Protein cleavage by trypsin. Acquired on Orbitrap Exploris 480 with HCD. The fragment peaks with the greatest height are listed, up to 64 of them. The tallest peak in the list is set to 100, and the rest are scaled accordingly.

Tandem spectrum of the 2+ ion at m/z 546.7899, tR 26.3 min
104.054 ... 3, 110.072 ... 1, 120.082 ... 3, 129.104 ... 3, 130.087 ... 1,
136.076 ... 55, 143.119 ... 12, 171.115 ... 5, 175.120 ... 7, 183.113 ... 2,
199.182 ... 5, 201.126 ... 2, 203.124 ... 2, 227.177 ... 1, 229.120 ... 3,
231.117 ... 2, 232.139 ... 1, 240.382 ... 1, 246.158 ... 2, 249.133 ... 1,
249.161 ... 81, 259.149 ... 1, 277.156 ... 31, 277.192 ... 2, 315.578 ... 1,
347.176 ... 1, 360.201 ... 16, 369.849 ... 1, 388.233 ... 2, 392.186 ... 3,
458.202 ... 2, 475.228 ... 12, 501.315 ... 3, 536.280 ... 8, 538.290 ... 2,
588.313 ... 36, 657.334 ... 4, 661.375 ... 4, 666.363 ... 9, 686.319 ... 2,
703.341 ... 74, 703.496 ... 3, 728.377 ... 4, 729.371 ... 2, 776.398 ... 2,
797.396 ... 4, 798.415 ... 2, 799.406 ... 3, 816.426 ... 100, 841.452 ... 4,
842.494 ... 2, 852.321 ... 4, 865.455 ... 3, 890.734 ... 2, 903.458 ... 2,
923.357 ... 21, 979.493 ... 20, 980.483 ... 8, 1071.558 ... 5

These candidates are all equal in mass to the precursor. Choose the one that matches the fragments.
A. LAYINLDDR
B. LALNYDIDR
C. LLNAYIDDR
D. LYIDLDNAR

Which one? D, LYIDLDNAR.

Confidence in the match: 99%
Explained peaks: imm Y 136.076; y1 175.120; ID-CO internal 201.126; ID internal 229.120; y2 246.158; a2 249.161; b2 277.156; y3 360.201; YID internal 392.186; y4-NH3 458.202; y4 475.228; y5 588.313; y6-NH3 686.319; y6 703.341; y7-H2O 798.415; y7-NH3 799.406; y7 816.426; y8 979.493